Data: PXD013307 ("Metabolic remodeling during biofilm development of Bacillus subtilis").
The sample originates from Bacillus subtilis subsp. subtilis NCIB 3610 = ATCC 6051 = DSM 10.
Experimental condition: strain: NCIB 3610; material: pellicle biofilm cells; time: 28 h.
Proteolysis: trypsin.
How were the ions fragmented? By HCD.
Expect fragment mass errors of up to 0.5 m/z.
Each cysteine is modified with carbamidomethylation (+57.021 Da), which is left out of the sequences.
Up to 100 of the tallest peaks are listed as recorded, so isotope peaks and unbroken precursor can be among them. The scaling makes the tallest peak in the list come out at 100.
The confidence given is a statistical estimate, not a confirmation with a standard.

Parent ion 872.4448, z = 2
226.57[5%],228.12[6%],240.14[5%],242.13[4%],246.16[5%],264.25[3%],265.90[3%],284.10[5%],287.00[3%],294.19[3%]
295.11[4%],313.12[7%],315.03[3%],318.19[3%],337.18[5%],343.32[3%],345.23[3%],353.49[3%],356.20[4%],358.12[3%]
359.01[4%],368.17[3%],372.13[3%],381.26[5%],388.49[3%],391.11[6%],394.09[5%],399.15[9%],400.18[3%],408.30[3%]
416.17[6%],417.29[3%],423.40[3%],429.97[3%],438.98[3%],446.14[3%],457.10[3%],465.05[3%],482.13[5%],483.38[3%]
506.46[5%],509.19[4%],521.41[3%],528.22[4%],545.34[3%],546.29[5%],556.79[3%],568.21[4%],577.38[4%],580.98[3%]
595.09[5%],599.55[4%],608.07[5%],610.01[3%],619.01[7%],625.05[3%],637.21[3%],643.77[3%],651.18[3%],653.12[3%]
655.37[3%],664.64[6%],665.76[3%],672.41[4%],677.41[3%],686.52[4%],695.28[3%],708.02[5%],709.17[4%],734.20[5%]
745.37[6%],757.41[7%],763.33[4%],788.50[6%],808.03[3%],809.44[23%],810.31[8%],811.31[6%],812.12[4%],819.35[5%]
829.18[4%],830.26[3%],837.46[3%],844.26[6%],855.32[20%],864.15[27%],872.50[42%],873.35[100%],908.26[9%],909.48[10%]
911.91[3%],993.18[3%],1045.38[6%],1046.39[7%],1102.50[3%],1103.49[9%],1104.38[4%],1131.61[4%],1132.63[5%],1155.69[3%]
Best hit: AGLNTANGHVTYEAVAR
ID confidence: confident
Modifications: none
Chemical formula: C74H118N24O25
Monoisotopic mass: 1742.8700 Da
Precursor error: +2.9 ppm
Share of listed intensity explained: 20%
Cleavages seen: 12 of 16
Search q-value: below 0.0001
Source protein: Alanine dehydrogenase (ald, Q08352)
Residues: 340-356
Protein's organism: Bacillus subtilis
Observed mass: 1742.875 Da
Fragment matches: precursor-17^2 = 864.15, y7 = 809.44, y4-17 = 399.15, y8 = 908.26, y7 isotope = 810.31, y4 = 416.17, y9 = 1045.38, y2 = 246.16, b3 = 242.13, b6 = 528.22, b4 = 356.20, y10 = 1102.50, b5 = 457.10, y3 = 345.23, y4-17 isotope = 400.18, y5 = 545.34